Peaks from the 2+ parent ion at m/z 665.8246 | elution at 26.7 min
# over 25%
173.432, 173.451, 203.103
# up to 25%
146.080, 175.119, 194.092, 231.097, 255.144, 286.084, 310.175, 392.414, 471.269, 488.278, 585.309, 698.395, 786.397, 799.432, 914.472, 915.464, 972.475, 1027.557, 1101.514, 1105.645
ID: [Acetyl]-M[Oxidation]NLDTLNPAQR - 99%
Mods: acetylation on the N-terminus and oxidation on M1; Chemical formula: C54H91N17O20S; Precursor error: -0.0 ppm; Cleavages seen: 7 of 10; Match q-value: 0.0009; Source protein: ATP-dependent DNA helicase PcrA (pcrA, Q18D66); Protein's organism: Clostridioides difficile; Precursor neutral mass: 1329.635 Da; Residues the ladder does not order: M1-N2, P8-Q10
Marked peaks:
* 175.119 = y1
* 286.084 = b2-H2O
* 471.269 = y4
* 585.309 = y5
* 698.395 = y6
* 799.432 = y7
* 914.472 = y8
* 1027.557 = y9

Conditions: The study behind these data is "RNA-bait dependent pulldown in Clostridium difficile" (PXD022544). The sample originates from Clostridioides difficile 630. The protease used was trypsin. Spectra from Orbitrap Fusion, fragmentation method HCD.